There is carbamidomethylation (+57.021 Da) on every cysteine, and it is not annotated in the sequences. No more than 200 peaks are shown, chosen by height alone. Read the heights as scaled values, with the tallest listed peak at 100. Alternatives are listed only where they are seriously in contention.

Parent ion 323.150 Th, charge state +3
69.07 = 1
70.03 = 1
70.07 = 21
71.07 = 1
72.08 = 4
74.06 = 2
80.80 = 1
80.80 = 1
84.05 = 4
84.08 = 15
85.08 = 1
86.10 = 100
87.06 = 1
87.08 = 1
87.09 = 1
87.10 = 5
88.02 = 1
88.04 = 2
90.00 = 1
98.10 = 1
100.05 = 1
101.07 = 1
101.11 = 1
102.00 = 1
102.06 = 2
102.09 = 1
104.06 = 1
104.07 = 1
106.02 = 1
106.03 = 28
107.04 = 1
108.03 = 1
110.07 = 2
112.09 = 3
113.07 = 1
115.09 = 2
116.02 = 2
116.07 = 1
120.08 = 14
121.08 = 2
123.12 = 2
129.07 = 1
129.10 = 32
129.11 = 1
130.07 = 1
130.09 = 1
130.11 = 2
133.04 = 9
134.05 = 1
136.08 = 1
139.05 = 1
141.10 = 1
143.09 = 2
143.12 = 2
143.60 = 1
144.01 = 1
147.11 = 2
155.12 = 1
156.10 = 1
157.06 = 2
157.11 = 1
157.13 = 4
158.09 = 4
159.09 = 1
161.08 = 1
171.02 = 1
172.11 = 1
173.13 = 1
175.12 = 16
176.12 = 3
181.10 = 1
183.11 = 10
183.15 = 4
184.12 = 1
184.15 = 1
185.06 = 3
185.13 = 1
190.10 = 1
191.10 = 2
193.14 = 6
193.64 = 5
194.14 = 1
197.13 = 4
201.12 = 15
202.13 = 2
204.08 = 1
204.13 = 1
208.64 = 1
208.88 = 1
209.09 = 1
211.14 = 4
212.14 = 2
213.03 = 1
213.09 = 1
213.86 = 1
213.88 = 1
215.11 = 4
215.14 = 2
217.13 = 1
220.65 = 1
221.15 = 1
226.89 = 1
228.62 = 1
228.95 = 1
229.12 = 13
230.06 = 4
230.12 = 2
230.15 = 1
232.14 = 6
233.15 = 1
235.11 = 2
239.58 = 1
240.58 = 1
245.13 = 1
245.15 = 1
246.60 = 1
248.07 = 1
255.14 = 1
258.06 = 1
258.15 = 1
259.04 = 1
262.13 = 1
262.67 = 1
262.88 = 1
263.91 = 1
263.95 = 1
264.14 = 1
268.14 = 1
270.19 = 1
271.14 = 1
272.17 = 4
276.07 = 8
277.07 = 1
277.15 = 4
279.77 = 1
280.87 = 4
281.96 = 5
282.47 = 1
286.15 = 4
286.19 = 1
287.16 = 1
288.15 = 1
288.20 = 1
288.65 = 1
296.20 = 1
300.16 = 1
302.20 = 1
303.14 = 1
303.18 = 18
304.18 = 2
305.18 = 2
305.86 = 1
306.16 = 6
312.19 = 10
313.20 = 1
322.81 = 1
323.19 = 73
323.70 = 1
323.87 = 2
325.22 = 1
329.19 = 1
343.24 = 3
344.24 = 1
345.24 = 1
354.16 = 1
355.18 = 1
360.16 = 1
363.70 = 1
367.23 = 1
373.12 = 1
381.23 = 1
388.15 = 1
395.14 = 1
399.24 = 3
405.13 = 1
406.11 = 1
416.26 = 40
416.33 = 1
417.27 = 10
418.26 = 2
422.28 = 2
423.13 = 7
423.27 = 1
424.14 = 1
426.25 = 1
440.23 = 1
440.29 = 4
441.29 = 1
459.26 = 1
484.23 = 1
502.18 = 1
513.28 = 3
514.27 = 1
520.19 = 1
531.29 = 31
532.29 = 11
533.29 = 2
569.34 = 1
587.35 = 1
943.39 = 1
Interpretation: QM(ox)M(ox)EQLR
Confidence in the match: favoured, 75%
Competing matches: n/a
Ions assigned:
| m/z | ion |
|---|---|
| 84.05 | immonium E-H2O |
| 86.10 | immonium L/I |
| 101.07 | a1 |
| 102.06 | immonium E |
| 112.09 | immonium R-NH3 |
| 129.11 | immonium R |
| 157.11 | y1-H2O |
| 158.09 | y1-NH3 |
| 175.12 | y1 |
| 176.12 | y1 13C |
| 208.64 | y3++ |
| 270.19 | y2-H2O |
| 288.20 | y2 |
| 395.14 | a3 |
| 399.24 | y3-NH3 |
| 405.13 | b3-H2O |
| 406.11 | b3-NH3 |
| 416.26 | y3 |
| 417.27 | y3 13C |
| 418.26 | y3 13C2 |
| 423.13 | b3 |
| 424.14 | b3 13C |

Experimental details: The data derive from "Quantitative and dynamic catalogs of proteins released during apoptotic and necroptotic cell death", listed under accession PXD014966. In terms of species, the sample is from Homo sapiens. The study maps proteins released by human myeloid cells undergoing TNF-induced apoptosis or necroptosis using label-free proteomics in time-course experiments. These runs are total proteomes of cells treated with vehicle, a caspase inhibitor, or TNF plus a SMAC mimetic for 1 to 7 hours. The sample: time: 7 h; method: label-free. The protein sample was treated with trypsin for digestion. MS/MS fragmentation: HCD.